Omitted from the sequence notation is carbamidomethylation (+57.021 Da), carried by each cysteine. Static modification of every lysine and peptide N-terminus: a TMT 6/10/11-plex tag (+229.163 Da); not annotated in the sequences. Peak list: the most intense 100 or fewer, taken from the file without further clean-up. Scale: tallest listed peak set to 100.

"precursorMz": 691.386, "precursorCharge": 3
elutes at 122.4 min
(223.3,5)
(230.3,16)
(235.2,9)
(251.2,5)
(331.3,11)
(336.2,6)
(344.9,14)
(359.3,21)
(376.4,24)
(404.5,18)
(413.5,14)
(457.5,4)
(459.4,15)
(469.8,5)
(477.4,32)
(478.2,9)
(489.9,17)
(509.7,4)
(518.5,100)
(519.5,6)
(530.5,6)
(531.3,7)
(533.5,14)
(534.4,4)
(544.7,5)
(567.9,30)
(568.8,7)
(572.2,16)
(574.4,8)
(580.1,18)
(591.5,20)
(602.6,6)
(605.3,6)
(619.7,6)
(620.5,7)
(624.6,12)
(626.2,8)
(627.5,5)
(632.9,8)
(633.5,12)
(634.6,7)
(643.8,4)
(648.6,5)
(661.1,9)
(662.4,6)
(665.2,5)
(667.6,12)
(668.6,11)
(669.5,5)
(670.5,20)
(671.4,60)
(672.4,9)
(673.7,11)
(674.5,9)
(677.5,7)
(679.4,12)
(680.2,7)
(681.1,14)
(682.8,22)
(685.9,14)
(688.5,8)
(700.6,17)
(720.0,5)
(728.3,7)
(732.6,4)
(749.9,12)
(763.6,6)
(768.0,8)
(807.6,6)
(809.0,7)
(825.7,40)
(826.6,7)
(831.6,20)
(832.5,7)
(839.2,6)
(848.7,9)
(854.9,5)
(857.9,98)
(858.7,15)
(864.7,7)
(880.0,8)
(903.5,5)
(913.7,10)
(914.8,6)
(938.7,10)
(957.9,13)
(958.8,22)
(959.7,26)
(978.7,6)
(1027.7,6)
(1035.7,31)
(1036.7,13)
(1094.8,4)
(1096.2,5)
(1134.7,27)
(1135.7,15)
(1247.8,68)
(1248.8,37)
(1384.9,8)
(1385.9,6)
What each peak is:
m/z 331.3: a1
m/z 344.9: y4(2+)
m/z 359.3: b1
m/z 376.4: y1
m/z 413.5: y5(2+)
m/z 459.4: y2-H2O
m/z 477.4: y2
m/z 518.5: b7(2+)
m/z 567.9: b8(2+)
m/z 572.2: y13(3+)
m/z 574.4: y3-NH3
m/z 591.5: y3
m/z 624.6: b9(2+)
m/z 670.5: y4-H2O
m/z 685.9: precursor-H2O(3+)
m/z 688.5: y4
m/z 700.6: b4
m/z 732.6: b11-H2O(2+)
m/z 807.6: y5-H2O
m/z 809.0: y12(2+)
m/z 825.7: y5
m/z 826.6: y5+i
m/z 831.6: b5
m/z 832.5: b5+i
m/z 857.9: y13(2+)
m/z 938.7: y6
m/z 978.7: b6
m/z 1035.7: b7
m/z 1036.7: b7+i
m/z 1094.8: y8
m/z 1134.7: b8
m/z 1135.7: b8+i
m/z 1247.8: b9
m/z 1248.8: b9+i
m/z 1384.9: b10
m/z 1385.9: b10+i
Proposed peptides:
#1 EPPFMFGVLHPNTK, probability 0.99
Modified residues: only the fixed ones
Theoretical neutral mass: 2071.1330 Da
Intensity explained: 56%
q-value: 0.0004
Precursor neutral mass: 2071.136 Da
Stretches of unproven order: P3-F4

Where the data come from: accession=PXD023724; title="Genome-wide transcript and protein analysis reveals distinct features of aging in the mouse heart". The sample material stems from Mus musculus. Recorded for this sample: strain: Diversity Outbred; material: heart; mixed in run: 10 mice of ages 6, 12 and 18 months, both sexes. The digesting enzyme was trypsin. Fragmentation by CID; spectra measured on Orbitrap Fusion. Expect fragment mass errors of up to 0.5 m/z.